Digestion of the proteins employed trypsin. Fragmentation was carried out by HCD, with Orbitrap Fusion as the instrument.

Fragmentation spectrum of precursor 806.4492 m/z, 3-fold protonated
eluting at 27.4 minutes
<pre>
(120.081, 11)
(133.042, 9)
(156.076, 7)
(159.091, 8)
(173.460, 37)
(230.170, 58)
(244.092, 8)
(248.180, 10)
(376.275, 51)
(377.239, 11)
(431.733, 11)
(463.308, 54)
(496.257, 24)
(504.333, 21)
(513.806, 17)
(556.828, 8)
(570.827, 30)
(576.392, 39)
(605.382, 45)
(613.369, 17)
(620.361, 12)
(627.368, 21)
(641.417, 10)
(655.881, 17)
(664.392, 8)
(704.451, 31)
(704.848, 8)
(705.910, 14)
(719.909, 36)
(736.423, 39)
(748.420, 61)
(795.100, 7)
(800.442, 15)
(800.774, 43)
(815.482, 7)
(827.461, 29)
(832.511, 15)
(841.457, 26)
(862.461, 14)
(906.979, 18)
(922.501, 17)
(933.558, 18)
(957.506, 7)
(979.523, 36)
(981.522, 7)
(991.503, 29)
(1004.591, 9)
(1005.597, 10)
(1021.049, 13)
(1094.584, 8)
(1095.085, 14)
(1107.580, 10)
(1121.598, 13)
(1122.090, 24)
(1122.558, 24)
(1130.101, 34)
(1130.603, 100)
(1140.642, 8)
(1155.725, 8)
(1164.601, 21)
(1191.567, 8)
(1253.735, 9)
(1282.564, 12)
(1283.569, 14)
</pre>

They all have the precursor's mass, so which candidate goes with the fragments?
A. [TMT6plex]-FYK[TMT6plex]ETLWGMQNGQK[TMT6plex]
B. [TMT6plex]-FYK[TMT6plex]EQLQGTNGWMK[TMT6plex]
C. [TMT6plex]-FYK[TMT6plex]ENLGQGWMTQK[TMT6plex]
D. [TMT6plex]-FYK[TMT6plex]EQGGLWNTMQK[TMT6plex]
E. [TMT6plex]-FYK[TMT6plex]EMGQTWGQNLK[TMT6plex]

Answer: C
Matching the b and y ions to the spectrum gives 8 for A, 4 for B, 21 for C, 8 for D and 4 for E.

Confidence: high, 99%
Peaks accounted for:
F immonium	120.081
W immonium	159.091
tag ion	230.170
internal EN	244.092
y1+	376.275
b1+	377.239
y2+	504.333
b4++	513.806
b5++	570.827
y3+	605.382
b6++	627.368
b7++	655.881
b8++	719.909
y4+	736.423
b9++	748.420
parent-H2O+++	800.442
parent-NH3+++	800.774
b10++	841.457
b11++	906.979
y5+	922.501
b12++	957.506
y6+	979.523
y13++	1021.049
y7+	1107.580
b5+	1140.642
y8+	1164.601
b6+	1253.735